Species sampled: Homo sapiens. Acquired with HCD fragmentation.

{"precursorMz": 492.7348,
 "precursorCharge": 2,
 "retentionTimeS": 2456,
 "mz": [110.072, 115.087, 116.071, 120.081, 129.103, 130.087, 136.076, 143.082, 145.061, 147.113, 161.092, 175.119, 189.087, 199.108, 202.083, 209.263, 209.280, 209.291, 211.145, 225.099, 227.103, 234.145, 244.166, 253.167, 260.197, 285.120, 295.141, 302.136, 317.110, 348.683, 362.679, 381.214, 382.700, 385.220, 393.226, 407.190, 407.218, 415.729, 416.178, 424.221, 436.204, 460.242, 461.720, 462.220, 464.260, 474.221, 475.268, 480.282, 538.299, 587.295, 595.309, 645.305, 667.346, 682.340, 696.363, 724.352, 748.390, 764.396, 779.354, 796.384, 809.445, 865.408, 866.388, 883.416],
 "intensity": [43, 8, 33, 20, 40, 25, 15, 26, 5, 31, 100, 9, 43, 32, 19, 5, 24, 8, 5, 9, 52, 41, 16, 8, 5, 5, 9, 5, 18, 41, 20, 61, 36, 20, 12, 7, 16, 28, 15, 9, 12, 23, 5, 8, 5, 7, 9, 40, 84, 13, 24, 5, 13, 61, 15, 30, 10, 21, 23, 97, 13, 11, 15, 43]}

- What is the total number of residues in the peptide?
  Length: 9 residues.

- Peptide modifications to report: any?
  No, none.

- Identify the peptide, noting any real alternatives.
    TSNSDVFSK (near certain, 99%)

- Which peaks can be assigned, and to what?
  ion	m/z
y1	147.113
y2	234.145
y3	381.214
y4	480.282
y5	595.309
y6	682.340
y7	796.384
y8	883.416
b2	189.087
y1-H2O	129.103
y1-NH3	130.087
y7-NH3	779.354
y8-H2O	865.408
y8-NH3	866.388
b3-H2O	285.120
a2	161.092
internal-SN	202.083
internal-SDV	302.136
internal-NSD	317.110
internal-NSDV	416.178
imm(F)	120.081

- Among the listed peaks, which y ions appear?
  y1, y2, y3, y4, y5, y6, y7 and y8.